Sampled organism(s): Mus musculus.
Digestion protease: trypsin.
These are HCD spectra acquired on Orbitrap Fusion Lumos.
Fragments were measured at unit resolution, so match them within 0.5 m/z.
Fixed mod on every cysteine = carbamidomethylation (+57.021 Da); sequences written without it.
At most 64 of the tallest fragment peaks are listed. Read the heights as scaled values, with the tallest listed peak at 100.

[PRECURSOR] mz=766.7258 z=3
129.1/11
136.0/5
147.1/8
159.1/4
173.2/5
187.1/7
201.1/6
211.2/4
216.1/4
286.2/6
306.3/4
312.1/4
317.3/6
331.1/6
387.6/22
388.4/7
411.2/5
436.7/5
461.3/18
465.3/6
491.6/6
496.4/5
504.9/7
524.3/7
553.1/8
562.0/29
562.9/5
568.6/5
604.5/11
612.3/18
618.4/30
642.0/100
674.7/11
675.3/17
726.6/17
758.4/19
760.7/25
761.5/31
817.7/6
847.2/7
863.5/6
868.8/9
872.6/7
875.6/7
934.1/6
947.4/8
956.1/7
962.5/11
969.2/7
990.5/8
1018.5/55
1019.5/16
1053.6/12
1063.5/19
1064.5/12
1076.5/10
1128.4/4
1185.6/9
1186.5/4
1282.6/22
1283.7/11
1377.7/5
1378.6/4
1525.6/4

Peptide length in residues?
The peptide has 19 residues.

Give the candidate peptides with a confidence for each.
TERHHLFSNITDVWEASKK
Assignment confidence: 0.99
Alternatives: -

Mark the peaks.
147.1: y1+, 962.5: y8+, 1063.5: y9+, 1377.7: y12+, 524.3: b4+, 331.1: b5++, 461.3: b7++, 504.9: b8++, 562.0: b9++, 618.4: b10++, 726.6: b12++, 868.8: b14++, 969.2: b16++, 675.3: b17+++, 1076.5: b18++, 129.1: y1-H2O+, 990.5: b8-H2O+, 760.7: prec-H2O+++, 761.5: prec-NH3+++, 159.1: immonium W, 1064.5: y9+ M+1, 1378.6: y12+ M+1

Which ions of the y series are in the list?
y1, y8, y9 and y12.